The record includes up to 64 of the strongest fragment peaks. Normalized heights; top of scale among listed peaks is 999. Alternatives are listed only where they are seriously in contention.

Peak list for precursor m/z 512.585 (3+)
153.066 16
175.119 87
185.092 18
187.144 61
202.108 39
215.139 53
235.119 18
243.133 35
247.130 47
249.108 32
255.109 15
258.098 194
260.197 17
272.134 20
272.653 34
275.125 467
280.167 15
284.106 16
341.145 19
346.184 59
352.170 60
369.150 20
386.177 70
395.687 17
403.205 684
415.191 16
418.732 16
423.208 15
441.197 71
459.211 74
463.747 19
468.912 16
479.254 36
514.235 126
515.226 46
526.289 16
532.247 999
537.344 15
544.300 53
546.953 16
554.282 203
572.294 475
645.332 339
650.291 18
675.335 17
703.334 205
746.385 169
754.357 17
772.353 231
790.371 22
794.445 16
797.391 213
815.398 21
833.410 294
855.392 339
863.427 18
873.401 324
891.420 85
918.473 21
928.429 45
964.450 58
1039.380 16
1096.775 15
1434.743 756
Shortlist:
#1 HHPSIMSTLEGGNR - 0.99
PTMs: none
Elemental formula: C63H102N22O21S
Monoisotopic mass: 1534.7311 Da
Matched intensity: 73%
Backbone bonds with an ion: 10 of 13
Order not fixed by the main ion series: P3-S4, G12-N13
Explained peaks: y5 at 532.247 | y4 at 403.205 | b5 at 572.294 | b2 at 275.125 | y6 at 645.332 | b8-H2O at 873.401 | y8 at 833.410 | b7-H2O at 772.353 | b6 at 703.334 | b5-H2O at 554.282 | y7 at 746.385 | y5-H2O at 514.235 | y1 at 175.119 | b8 at 891.420 | b4 at 459.211 | b4-H2O at 441.197 | y4-NH3 at 386.177 | TL-CO internal at 187.144 | b6 2+ at 352.170 | y3 at 346.184 | y9 at 964.450 | TL internal at 215.139 | a5 at 544.300 | a2 at 247.130 | y5-NH3 at 515.226 | y4 2+ at 202.108 | LE internal at 243.133 | b7 at 790.371 | y8-H2O at 815.398 | y2-NH3 at 272.134 | HP internal at 235.119 | PS internal at 185.092 | b7 2+ at 395.687 | a6 at 675.335

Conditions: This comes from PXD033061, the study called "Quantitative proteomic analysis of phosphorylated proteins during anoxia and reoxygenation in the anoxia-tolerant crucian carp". organism=Carassius carassius. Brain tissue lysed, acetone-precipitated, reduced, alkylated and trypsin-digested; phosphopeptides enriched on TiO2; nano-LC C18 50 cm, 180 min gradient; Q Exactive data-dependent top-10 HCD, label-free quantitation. Recorded for this sample: material: brain; extract: phosphopeptides (TiO2 enrichment). Enzyme used for proteolysis: trypsin. Instrument | Q Exactive.